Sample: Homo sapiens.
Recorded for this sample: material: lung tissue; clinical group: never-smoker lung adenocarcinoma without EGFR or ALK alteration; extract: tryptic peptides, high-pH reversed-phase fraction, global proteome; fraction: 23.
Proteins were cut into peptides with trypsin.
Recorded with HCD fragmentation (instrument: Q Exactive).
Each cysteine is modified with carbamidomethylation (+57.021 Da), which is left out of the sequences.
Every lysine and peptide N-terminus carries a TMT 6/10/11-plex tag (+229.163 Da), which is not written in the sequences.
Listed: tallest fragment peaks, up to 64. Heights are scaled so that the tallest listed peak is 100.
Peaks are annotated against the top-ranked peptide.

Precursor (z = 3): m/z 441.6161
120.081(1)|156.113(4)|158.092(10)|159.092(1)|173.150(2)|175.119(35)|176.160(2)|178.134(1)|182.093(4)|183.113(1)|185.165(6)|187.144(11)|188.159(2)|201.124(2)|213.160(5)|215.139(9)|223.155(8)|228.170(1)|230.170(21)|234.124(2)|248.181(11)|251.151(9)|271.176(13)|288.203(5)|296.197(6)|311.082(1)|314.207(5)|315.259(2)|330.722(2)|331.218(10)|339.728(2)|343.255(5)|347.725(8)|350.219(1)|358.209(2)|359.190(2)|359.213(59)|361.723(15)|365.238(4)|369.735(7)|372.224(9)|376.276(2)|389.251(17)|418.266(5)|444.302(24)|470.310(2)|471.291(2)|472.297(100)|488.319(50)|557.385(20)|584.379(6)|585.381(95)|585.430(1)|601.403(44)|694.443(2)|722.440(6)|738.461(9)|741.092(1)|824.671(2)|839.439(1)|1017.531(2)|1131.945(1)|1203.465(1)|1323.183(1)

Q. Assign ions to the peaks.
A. 158.092 is y1-NH3+, 175.119 is y1+, 183.113 is int(VT-H2O), 185.165 is int(LV-CO), 187.144 is int(TL-CO), 201.124 is int(VT), 213.160 is int(LV), 215.139 is int(TL), 223.155 is int(LH-CO), 230.170 is tag ion, 251.151 is int(LH), 271.176 is y2-NH3+, 288.203 is y2+, 296.197 is int(LVT-H2O), 314.207 is int(LVT), 331.218 is a1+, 350.219 is int(HLV), 359.213 is b1+, 361.723 is b4++, 369.735 is y6++, 372.224 is y3-NH3+, 389.251 is y3+, 418.266 is b5++, 444.302 is a2+, 470.310 is y4-H2O+, 471.291 is y4-NH3+, 472.297 is b2+, 488.319 is y4+, 557.385 is a3+, 584.379 is y5-NH3+, 585.381 is b3+, 601.403 is y5+, 694.443 is a4+, 722.440 is b4+, 738.461 is y6+

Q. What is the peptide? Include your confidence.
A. ELLHLVTLR, probability 0.99